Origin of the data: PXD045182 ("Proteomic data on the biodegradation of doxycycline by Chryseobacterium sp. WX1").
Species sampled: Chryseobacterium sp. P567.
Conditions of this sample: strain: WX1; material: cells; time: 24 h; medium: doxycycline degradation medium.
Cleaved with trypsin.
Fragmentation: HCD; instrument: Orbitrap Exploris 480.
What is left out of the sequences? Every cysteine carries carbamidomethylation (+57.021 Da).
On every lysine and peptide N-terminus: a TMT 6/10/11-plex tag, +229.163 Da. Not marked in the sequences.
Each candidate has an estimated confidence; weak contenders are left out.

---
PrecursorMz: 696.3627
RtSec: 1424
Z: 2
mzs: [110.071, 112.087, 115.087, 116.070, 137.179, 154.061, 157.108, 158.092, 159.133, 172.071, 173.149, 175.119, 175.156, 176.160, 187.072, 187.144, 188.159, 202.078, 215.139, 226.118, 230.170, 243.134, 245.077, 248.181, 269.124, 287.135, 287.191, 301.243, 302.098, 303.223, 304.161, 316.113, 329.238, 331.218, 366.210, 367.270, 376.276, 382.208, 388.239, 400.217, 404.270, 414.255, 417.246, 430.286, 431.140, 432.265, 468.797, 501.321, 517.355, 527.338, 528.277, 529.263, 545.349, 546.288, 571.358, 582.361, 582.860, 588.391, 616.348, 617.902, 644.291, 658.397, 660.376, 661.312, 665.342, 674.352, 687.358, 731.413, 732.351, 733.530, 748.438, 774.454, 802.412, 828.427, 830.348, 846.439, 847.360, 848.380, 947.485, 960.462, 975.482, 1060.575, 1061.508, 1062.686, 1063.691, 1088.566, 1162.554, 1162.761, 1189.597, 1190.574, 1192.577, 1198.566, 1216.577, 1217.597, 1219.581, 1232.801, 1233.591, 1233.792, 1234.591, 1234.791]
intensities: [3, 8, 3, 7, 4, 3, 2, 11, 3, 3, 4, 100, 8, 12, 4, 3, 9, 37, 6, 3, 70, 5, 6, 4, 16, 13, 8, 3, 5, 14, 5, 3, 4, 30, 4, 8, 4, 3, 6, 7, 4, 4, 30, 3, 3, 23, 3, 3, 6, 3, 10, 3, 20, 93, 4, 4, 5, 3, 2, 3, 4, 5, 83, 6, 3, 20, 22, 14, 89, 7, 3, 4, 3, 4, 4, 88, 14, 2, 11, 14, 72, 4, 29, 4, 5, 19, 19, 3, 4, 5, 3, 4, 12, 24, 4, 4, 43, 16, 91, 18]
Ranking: {"TTIDADELER": "very strong, 99%"}
Modifications: only the fixed ones | Chemical formula: C55[13C]4H99N14[15N]O23 | Monoisotopic mass: 1390.7143 Da | Error: -2.5 ppm
Fragment ions: 175.119 [y1]; 546.288 [y4]; 732.351 [y6]; 846.439 [b6]; 660.376 [b4]; 975.482 [b7]; 230.170 [whole tag]; 331.218 [b1]; 417.246 [y3]; 1061.508 [y9]; 1217.597 [b9]; 432.265 [b2]; 687.358 [precursor-H2O^2]; 545.349 [b3]; 1088.566 [b8]; 303.223 [a1]; 731.413 [b5]; 960.462 [y8]; 287.135 [y2-NH3]; 947.485 [a7]; 158.092 [y1-NH3]; 528.277 [y4-H2O]; 112.087 [imm(R-NH3)]; 400.217 [y3-NH3]; 517.355 [a3]; 215.139 [int. TI]; 661.312 [y5]; 245.077 [int. DE]; 243.134 [int. EL]; 302.098 [int. DAD]; 304.161 [y2]; 1060.575 [a8]; 828.427 [b6-H2O]; 644.291 [y5-NH3]; 187.072 [int. DA]; 830.348 [y7-NH3]; 404.270 [a2]; 414.255 [b2-H2O]; 316.113 [int. ADE]; 431.140 [int. DADE]; 187.144 [int. TI-CO]; 529.263 [y4-NH3]; 527.338 [b3-H2O]; 157.108 [y1-H2O]